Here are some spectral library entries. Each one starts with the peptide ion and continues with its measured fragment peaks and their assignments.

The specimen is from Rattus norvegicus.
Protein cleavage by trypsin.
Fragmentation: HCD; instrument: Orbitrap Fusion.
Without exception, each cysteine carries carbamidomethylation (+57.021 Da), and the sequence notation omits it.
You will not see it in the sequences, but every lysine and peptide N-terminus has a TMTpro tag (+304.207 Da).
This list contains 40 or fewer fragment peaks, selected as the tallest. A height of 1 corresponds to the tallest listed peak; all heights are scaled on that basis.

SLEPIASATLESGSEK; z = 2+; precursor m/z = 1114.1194
173.498,0.23;
173.503,0.05;
183.149,0.06 "int PI-CO";
211.144,0.04 "int PI";
230.170,0.23;
232.177,0.05;
233.180,0.09;
305.214,0.23 "whole tag";
388.288,0.07;
392.246,0.43 "b1+";
451.320,0.45 "y1+";
477.335,0.11 "a2+";
487.319,0.04 "b2-H2O+";
505.330,0.31 "b2+";
523.287,0.05;
580.363,0.13 "y2+";
606.378,0.19 "a3+";
633.370,0.04;
634.373,1.00 "b3+";
667.394,0.11 "y3+";
724.416,0.20 "y4+";
731.426,0.13 "b4+";
811.448,0.31 "y5+";
816.514,0.10 "a5+";
844.510,0.22 "b5+";
915.546,0.19 "b6+";
922.481,0.04 "y6-H2O+";
940.490,0.15 "y6+";
1002.579,0.07 "b7+";
1053.574,0.11 "y7+";
1055.607,0.05 "b8-H2O+";
1073.615,0.08 "b8+";
1105.108,0.04 "precursor-H2O++";
1154.621,0.09 "y8+";
1174.661,0.05 "b9+";
1225.660,0.06 "y9+";
1312.690,0.12 "y10+";
1383.729,0.08 "y11+";
1416.787,0.04 "b11+";
1593.864,0.15 "y13+"
Chance of being right: 99%